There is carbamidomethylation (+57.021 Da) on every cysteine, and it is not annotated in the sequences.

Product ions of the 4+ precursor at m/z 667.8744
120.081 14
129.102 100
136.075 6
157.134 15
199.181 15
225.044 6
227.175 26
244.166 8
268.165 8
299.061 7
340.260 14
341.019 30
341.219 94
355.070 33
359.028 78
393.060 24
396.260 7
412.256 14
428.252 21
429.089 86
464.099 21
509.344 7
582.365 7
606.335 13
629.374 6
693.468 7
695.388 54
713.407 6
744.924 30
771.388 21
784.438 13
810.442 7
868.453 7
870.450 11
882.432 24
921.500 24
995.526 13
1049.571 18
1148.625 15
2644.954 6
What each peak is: 129.102 (y1-18), 157.134 (a2), 244.166 (y2), 268.165 (internal-PGL), 341.219 (y3), 396.260 (internal-LKPG), 412.256 (y4), 582.365 (y6), 693.468 (b7), 695.388 (y14^2+), 713.407 (y7), 744.924 (y15^2+), 784.438 (y8), 810.442 (y16^2+), 921.500 (y9), 1148.625 (y11)
ID: ALKPGLIGNANMVGLANLHAMGIAPPK, 0.90
Bond coverage: 12 of 26; From protein: U4/U6 small nuclear ribonucleoprotein Prp3 (PRPF3, O43395); Observed mass: 2667.468 Da; Stretches of unproven order: A1-I7, G8-N11, G14-A16, N17-L18, G22-I23, P26-K27

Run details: The sample originates from Homo sapiens. The method of fragmentation was HCD.